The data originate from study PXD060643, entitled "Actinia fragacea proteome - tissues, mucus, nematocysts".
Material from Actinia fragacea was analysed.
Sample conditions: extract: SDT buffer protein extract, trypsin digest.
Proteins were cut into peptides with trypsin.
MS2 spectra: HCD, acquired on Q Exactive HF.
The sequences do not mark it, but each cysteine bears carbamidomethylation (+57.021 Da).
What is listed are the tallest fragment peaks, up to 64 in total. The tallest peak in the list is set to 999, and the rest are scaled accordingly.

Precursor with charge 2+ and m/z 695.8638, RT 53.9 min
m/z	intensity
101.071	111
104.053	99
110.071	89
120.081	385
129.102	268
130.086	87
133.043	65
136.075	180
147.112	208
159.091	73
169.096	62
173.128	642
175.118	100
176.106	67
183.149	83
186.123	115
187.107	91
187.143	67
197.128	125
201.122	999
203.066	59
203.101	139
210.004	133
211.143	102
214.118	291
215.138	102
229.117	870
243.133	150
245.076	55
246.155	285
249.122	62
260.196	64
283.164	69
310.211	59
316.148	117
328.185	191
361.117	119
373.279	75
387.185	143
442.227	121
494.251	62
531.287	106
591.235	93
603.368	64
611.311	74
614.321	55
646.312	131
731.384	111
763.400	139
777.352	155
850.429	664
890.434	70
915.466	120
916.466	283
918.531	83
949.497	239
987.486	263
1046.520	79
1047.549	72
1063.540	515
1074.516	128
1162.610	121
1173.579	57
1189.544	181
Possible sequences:
1. DLVNVSCTELIK (prob. 0.99)
Modifications: only the fixed ones; Molecular formula: C59H103N15O21S; Intensity explained: 51%; Bond coverage: 9 of 11; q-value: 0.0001; Neutral mass: 1389.713 Da; Peptide ends: one end was not made by the enzyme
Annotated peaks: 129.102 y1-18; 130.086 y1-17; 133.043 immonium C(cam); 147.112 y1; 169.096 int. VS-18; 186.123 int. VN-28; 187.107 int. VS; 201.122 a2; 214.118 int. VN; 215.138 int. EL-28; 229.117 b2; 243.133 int. EL; 260.196 y2; 328.185 b3; 373.279 y3; 442.227 b4; 603.368 y5; 763.400 y6; 850.429 y7; 949.497 y8; 1046.520 y9-17; 1063.540 y9; 1162.610 y10